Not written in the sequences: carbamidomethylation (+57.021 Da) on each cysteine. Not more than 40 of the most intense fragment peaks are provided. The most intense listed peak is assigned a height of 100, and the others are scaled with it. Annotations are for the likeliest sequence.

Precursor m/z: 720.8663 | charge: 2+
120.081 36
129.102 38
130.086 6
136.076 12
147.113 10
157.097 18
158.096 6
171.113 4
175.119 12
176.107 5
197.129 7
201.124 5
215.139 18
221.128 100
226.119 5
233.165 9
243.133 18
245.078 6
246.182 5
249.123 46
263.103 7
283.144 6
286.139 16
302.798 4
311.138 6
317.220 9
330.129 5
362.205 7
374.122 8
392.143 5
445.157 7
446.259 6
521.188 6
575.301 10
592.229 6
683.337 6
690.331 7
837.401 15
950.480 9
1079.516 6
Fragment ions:
* 147.113 = y(1) +K
* 246.182 = y(2) +V
* 317.220 = y(3) +A
* 446.259 = y(4) +E
* 575.301 = y(5) +E
* 690.331 = y(6) +D
* 837.401 = y(7) +F
* 950.480 = y(8) +I
* 1079.516 = y(9) +E
* 249.123 = b(2) +TF
* 362.205 = b(3) +I
* 129.102 = y(1)-H2O
* 130.086 = y(1)-NH3
* 221.128 = a(2)
* 171.113 = internal AV
* 215.139 = internal IE-CO
* 243.133 = internal IE
* 245.078 = internal DE
* 263.103 = internal FD
* 330.129 = internal EEA
* 374.122 = internal DEE
* 392.143 = internal FDE
* 445.157 = internal DEEA
* 521.188 = internal FDEE
* 120.081 = imm F
Sequences that fit:
  TFIEIFDEEAVK | 0.99
Precursor mass error: -0.3 ppm
Explained intensity: 76%
Bonds covered: 10 of 11
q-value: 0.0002
Protein match: GMP synthase [glutamine-hydrolyzing] (guaA, B4EY59)
Species: Proteus mirabilis
Observed mass: 1439.718 Da
Order not fixed by the main ion series: T1-F2

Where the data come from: Species in the dataset: Candida albicans and Proteus mirabilis HI4320. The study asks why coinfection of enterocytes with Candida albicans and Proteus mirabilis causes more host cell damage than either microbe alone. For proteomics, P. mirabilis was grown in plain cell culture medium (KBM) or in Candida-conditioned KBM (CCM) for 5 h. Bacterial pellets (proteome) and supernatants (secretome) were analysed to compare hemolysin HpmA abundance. Proteolysis was carried out with trypsin. Run on Q Exactive HF.